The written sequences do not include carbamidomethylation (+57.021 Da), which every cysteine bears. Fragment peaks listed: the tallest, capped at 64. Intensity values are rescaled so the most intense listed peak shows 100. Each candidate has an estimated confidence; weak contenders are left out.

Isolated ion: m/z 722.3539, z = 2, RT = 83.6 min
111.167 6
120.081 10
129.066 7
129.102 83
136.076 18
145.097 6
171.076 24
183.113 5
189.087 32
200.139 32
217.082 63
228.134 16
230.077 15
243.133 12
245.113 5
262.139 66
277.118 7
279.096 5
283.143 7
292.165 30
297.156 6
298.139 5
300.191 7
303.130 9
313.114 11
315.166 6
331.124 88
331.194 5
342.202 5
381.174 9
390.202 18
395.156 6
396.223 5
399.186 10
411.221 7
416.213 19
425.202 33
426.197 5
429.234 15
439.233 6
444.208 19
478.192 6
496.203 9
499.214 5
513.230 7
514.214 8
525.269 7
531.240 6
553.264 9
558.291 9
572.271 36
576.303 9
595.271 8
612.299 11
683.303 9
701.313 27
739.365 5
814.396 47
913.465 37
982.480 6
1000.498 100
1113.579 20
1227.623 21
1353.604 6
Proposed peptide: TDNLSVLEFYKD
Posterior probability: 99%
Not ruled out: none
Mods: none; Elemental formula: C65H98N14O23; Calculated mass: 1442.6929 Da; Error: +0.2 ppm; Protein: O-methyltransferase domain-containing protein (AXG93_1474s1040, A0A176WA84); Location: 352-363; Neutral mass: 1442.693 Da
Explained peaks:
111.167 6 n/a
120.081 10 imm F
129.066 7 n/a
129.102 83 n/a
136.076 18 imm Y
145.097 6 n/a
171.076 24 n/a
183.113 5 n/a
189.087 32 a2
200.139 32 int NL-CO
217.082 63 b2
228.134 16 int NL
230.077 15 int DN
243.133 12 int LE
245.113 5 y2-NH3
262.139 66 y2
277.118 7 int EF
279.096 5 n/a
283.143 7 n/a
292.165 30 int YK
297.156 6 int NLS-H2O
298.139 5 n/a
300.191 7 int LSV
303.130 9 a3
313.114 11 b3-H2O
315.166 6 int NLS
331.124 88 b3
331.194 5 n/a
342.202 5 int VLE
381.174 9 n/a
390.202 18 int LEF
395.156 6 n/a
396.223 5 n/a
399.186 10 y6-NH3^2
411.221 7 n/a
416.213 19 a4
425.202 33 y3
426.197 5 b4-H2O
429.234 15 int SVLE
439.233 6 int FYK
444.208 19 b4
478.192 6 n/a
496.203 9 n/a
499.214 5 n/a
513.230 7 b5-H2O
514.214 8 b5-NH3
525.269 7 n/a
531.240 6 b5
553.264 9 int LEFY
558.291 9 n/a
572.271 36 y4
576.303 9 n/a
595.271 8 n/a
612.299 11 b6-H2O
683.303 9 y5-H2O
701.313 27 y5
739.365 5 n/a
814.396 47 y6
913.465 37 y7
982.480 6 y8-H2O
1000.498 100 y8
1113.579 20 y9
1227.623 21 y10
1353.604 6 n/a

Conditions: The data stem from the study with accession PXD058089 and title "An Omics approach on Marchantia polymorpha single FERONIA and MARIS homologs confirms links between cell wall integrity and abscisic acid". Derived from Marchantia polymorpha. Digest: trypsin. Note that the data were acquired on Q Exactive Plus with HCD fragmentation.